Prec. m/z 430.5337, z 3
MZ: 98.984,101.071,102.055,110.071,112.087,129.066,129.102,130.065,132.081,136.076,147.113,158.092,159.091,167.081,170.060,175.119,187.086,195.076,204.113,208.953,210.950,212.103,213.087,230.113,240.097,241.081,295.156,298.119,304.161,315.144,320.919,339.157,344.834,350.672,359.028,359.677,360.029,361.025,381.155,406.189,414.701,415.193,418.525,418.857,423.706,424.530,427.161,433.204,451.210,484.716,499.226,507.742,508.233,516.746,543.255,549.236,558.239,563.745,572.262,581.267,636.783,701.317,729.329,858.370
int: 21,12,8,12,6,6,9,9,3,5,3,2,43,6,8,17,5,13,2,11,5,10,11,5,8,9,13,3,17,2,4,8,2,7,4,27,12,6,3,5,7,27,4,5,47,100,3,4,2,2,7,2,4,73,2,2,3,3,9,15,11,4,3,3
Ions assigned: y1 +R (175.119), y2 +E (304.161), y3 +E (433.204), y4^2+ +R (295.156), y5^2+ +E (359.677), y6^2+ +Q (423.706), y7^2+ +W (516.746), y7^3+ (344.834), y8^2+ +E (581.267), b8^2+ (558.239), y1-NH3 (158.092), y3-H2O (415.193), y5-NH3 (701.317), y5-H2O^2+ (350.672), y6-H2O^2+ (414.701), y7-H2O^2+ (507.742), y7-NH3^2+ (508.233), y8-H2O^2+ (572.262), b2-H2O (240.097), b2-NH3 (241.081), b3-NH3 (427.161), b7-H2O^2+ (484.716), b8-H2O^2+ (549.236), a1 (101.071), a2 (230.113), parent-H2O^3+ (424.530), int. WQ (315.144), int. QERE (543.255), imm E (102.055), imm R-NH3 (112.087), imm W (159.091)
Peptide call: QEWQEREER
Match confidence: 99%
Modifications: none
Elemental formula: C53H80N18O20
Calculated monoisotopic mass: 1288.5796 Da
Mass error: -0.3 ppm
Intensity explained: 69%
From protein: Trichohyalin (TCHH, Q07283)
Residues: 178-186
Order not shown by the fragments: none

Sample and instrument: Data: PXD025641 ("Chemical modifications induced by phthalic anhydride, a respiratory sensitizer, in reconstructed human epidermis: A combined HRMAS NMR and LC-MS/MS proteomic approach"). The sample is from Homo sapiens. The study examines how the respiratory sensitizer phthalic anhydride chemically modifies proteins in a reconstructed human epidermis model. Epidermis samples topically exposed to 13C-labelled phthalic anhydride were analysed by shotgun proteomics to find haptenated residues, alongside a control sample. Sample details: material: reconstructed human epidermis. enzyme=trypsin. Spectra from Q Exactive HF.